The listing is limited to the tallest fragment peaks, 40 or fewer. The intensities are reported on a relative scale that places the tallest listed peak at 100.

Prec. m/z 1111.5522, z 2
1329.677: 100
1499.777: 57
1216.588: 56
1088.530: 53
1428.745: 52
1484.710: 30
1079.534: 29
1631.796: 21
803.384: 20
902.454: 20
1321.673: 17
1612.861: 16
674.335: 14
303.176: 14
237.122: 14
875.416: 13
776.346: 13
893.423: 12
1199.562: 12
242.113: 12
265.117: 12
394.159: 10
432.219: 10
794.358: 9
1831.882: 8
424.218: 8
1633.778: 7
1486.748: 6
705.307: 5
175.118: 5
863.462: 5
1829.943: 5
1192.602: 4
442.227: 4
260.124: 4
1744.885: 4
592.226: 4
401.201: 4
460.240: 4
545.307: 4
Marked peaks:
- 175.118: y(1)
- 303.176: y(2)
- 432.219: y(3)
- 545.307: y(4)
- 803.384: y(6)
- 902.454: y(7)
- 1088.530: y(8)
- 1216.588: y(9)
- 1329.677: y(10)
- 1428.745: y(11)
- 1499.777: y(12)
- 1612.861: y(13)
- 265.117: b(2)
- 394.159: b(3)
- 794.358: b(7)
- 893.423: b(8)
- 1199.562: y(9)-NH3
- 592.226: b(5)-H2O
- 705.307: b(6)-H2O
- 776.346: b(7)-H2O
- 875.416: b(8)-H2O
- 237.122: a(2)
- 401.201: TDLA internal
Peptide call: TYETDLAVLQWVEELEQR
Assignment confidence: almost certain
Other candidates: none
PTMs: none | Precursor mass error: -0.2 ppm | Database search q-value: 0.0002 | From protein: Bromodomain adjacent to zinc finger domain protein 2A (BAZ2A, Q9UIF9) | Residues: 1510-1527 | Taxon: Homo sapiens | Residues whose order the peaks leave open: T1-Y2, T4-D5

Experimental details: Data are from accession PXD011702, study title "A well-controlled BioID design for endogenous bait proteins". The biological material was derived from Homo sapiens. Recorded for this sample: strain: HCT116; material: cells; treatment: doxorubicin and biotin; dose: doxorubicin 1 µM; biotin 50 µM; time: 24 h; medium: McCoy's 5A with dialyzed FBS; extract: streptavidin enrichment of biotinylated proteins. Proteolytic enzyme: trypsin. MS used: Q Exactive. Charge deconvolution was applied to those fragments whose charge was readable.